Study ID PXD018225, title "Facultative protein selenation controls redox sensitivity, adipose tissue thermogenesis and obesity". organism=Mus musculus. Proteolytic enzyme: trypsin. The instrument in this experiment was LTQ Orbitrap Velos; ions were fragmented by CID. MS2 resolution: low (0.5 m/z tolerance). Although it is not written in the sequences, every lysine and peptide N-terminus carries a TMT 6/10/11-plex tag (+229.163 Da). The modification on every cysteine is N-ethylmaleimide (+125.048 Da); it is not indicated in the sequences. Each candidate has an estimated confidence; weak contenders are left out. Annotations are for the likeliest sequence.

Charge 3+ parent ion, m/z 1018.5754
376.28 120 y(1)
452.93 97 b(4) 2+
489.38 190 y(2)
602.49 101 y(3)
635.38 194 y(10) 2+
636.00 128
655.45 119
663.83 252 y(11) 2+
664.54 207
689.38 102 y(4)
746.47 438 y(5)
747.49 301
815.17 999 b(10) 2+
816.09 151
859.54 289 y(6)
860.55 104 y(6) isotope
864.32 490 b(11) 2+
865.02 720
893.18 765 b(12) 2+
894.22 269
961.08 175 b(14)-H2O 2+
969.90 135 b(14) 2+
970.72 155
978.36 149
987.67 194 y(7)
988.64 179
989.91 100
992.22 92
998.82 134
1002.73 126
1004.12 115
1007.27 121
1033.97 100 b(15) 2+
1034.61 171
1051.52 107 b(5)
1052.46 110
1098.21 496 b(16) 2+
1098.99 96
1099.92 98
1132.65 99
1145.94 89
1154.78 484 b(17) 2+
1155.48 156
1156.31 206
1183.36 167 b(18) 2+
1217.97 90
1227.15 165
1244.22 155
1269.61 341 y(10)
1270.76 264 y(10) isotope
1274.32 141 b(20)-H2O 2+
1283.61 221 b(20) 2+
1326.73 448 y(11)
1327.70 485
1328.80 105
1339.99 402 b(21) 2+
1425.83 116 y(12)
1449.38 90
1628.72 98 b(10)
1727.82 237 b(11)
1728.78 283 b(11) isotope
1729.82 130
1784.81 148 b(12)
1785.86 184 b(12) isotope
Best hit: KGMEFPSTYEVGPGQQLGSILK (99%)
Calculated monoisotopic mass: 3052.6876 Da
Precursor error: +5.5 ppm
Bond coverage: 13 of 21
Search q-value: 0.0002
Protein: Malonyl-CoA-acyl carrier protein transacylase, mitochondrial (Mcat, Q8R3F5)
Residues: 336-357
Neutral mass: 3052.704 Da